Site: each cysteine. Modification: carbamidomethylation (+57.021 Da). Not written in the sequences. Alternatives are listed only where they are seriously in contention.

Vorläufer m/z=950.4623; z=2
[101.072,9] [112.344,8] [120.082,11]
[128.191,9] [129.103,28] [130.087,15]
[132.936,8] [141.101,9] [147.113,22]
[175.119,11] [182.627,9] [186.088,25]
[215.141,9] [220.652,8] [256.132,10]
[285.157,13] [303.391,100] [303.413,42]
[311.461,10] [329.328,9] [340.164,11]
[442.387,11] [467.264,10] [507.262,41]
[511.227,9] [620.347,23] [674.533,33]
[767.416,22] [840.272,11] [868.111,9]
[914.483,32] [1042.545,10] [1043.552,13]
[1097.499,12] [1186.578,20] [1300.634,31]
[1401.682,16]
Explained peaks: 101.072 immonium Q, 120.082 immonium F, 129.103 y1-H2O, 130.087 y1-NH3, 147.113 y1, 186.088 b2, 507.262 y4, 620.347 y5, 767.416 y6, 914.483 y7, 1042.545 y8, 1043.552 y8 iso1, 1300.634 y11, 1401.682 y12
Proposed peptides:
  ANAGANTNGSQFFICTVK, 99%
Calculated mass: 1898.8945 Da; Precursor error: +8.2 ppm; Explained intensity: 44%; Bond coverage: 9 of 17; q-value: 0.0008; Specificity: one end was not made by the enzyme; Order taken from the database: A1-N2, A3-N6, N8-S10, C15-V17

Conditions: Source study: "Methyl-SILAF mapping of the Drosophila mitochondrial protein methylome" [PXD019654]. Sample from Drosophila melanogaster. The proteins underwent trypsin digestion. MS2 fragmentation method: HCD.